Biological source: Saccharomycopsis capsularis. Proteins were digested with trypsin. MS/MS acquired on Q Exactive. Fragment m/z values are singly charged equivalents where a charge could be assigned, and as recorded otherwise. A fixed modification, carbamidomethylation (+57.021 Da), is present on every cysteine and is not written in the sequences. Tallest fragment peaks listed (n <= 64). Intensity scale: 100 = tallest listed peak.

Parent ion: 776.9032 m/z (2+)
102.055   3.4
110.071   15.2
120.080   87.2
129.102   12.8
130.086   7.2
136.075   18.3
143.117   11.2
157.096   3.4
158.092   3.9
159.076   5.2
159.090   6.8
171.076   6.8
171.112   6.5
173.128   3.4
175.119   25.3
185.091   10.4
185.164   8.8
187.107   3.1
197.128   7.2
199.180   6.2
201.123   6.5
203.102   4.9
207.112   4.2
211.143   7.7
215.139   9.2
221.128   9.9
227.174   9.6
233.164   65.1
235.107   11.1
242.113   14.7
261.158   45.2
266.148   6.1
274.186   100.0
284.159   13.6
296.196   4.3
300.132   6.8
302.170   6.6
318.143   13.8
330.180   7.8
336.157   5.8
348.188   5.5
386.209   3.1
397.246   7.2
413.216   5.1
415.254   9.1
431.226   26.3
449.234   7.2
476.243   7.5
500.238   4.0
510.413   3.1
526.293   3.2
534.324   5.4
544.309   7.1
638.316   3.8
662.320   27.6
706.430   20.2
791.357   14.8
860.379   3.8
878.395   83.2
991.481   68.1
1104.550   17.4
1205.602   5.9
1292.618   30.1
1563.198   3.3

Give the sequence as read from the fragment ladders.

From precursor m/z 776.9032 and charge 2+, the neutral mass comes to 1551.792 Da.

y series, read from the C-terminus, starting from water plus a proton (19.018):
y1 175.119: +156.101 = R
y2 274.186: +99.067 = V
y4 476.243: +202.057 = tentatively D + S, order unknown
y5 662.320: +186.077 = W
y6 791.357: +129.037 = E
y7 878.395: +87.038 = S
y8 991.481: +113.086 = L/I
y9 1104.550: +113.069 = L/I
y10 1205.602: +101.052 = T
y11 1292.618: +87.016 = S
MH+ minus the last y ion: 260.18 = residues not identified by this step

b series from the N-terminal end, starting value H+ (1.007):
b2 261.158: +260.151 = tentatively F + L/I, order unknown
b3 348.188: +87.030 = S
b4 449.234: +101.046 = T

So far the sequence reads [260.151 Da]STLLSEW[202.057 Da]VR, with masses in place of the unread parts. L = Leu or Ile.

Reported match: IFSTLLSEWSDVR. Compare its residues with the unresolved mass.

IF weighs 260.152, for the gap of 260.151.
SD weighs 202.059, for the gap of 202.057.
Peptide mass: 1551.793 Da (calculated).

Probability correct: 99%
Ion assignments:
* 175.119 = y(1)
* 274.186 = y(2)
* 476.243 = y(4)
* 662.320 = y(5)
* 791.357 = y(6)
* 878.395 = y(7)
* 991.481 = y(8)
* 1104.550 = y(9)
* 1205.602 = y(10)
* 1292.618 = y(11)
* 261.158 = b(2)
* 348.188 = b(3)
* 449.234 = b(4)
* 158.092 = y(1)-17
* 860.379 = y(7)-18
* 638.316 = y(11)-17(2+)
* 330.180 = b(3)-18
* 431.226 = b(4)-18
* 544.309 = b(5)-18
* 233.164 = a(2)
* 173.128 = int(LS-28)
* 197.128 = int(TL-18)
* 199.180 = int(LL-28)
* 201.123 = int(LS)
* 207.112 = int(FS-28)
* 215.139 = int(TL)
* 227.174 = int(LL)
* 235.107 = int(FS)
* 284.159 = int(STL-18)
* 302.170 = int(STL)
* 415.254 = int(STLL)
* 102.055 = imm. E
* 120.080 = imm. F
* 159.090 = imm. W